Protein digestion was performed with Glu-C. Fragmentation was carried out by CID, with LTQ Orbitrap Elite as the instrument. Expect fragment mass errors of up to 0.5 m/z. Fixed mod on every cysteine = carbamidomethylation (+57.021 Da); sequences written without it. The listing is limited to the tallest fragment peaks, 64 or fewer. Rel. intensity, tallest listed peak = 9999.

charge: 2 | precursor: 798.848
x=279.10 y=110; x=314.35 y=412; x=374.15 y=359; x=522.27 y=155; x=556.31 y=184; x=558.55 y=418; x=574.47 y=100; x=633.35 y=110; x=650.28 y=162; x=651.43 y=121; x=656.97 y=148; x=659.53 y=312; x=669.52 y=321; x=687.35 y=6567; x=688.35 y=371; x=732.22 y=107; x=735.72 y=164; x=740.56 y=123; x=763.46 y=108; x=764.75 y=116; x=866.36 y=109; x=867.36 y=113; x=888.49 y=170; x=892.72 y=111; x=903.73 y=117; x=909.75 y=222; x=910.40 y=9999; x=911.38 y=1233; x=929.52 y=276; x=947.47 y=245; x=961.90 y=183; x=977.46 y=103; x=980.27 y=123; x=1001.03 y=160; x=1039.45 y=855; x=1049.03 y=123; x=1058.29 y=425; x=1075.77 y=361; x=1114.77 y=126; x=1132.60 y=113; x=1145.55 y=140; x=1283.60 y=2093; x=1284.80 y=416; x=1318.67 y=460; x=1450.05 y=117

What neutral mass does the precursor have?
Neutral mass = 2 × (m/z − 1.00728) = 1595.681 Da.

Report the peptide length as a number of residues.
The peptide has 14 residues.

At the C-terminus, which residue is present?
That is glutamate (E).

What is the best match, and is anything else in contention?
ALEPFEPYQGGEME
Probability correct: 99%

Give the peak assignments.
y8 910.40 | b6 687.35 | y11 1283.60 | y8 isotope 911.38 | y9 1039.45 | b12 1318.67 | b5 558.55 | y11 isotope 1284.80 | b3 314.35 | b6 isotope 688.35 | b9 1075.77 | b6-H2O 669.52 | a6 659.53 | b8-H2O 929.52 | b8 947.47 | y6 650.28 | y5 522.27 | b10 1132.60

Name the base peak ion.
Peak at m/z 910.40, assigned y8: the last 8 residues (PYQGGEME), charge 1+.

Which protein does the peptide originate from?
Aconitase-ribosomal protein bL21m fusion protein (aco2, Q9P7D4), residues 579 to 592.